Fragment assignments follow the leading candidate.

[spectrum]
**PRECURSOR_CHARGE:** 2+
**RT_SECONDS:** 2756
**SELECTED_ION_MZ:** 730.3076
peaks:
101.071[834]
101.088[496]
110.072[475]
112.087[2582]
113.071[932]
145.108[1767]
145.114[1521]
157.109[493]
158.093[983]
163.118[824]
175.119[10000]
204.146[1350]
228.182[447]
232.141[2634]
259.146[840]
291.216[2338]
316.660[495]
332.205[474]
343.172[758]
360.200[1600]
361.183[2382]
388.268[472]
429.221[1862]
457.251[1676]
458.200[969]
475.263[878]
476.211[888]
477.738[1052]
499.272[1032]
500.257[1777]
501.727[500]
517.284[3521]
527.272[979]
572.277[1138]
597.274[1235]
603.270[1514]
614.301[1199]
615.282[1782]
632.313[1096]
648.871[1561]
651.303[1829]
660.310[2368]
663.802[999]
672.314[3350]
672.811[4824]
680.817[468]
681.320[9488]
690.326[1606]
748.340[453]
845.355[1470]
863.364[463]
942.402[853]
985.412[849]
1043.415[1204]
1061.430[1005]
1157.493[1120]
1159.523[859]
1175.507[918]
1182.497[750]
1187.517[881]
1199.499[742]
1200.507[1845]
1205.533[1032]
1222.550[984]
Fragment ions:
175.12 y1
361.18 y3
517.28 y4
632.31 y5
316.66 y5(2+)
232.14 b1
360.20 b2
157.11 y1-H2O
158.09 y1-NH3
499.27 y4-H2O
500.26 y4-NH3
614.30 y5-H2O
615.28 y5-NH3
501.73 y8-H3PO4(2+)
343.17 b2-NH3
429.22 b3-H3PO4
845.36 b6-H3PO4
1187.52 b9-H3PO4
204.15 a1
332.21 a2
681.32 precursor-H3PO4(2+)
458.20 internal DRGE
101.07 Q immonium
112.09 R-NH3 immonium
145.11 tag ion
Proposed peptide: [+144.1021]-SQS[+79.9663]WDDRGER
Confidence: very strong, 99%
Modified residues: an iTRAQ 4-plex tag on the N-terminus and phosphorylation on S3
Chemical formula: C53[13C]3H87N19[15N]O24P
Calculated mass: 1458.6011 Da
Explained intensity: 52%
Bonds covered: 6 of 9
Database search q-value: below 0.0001
Organism: Mus musculus

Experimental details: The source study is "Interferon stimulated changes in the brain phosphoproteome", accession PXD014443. Origin (species): Mus musculus. Sample conditions: material: primary astrocytes; extract: singly phosphorylated peptides; fraction: 2. The digest was prepared with trypsin. Measured on Q Exactive.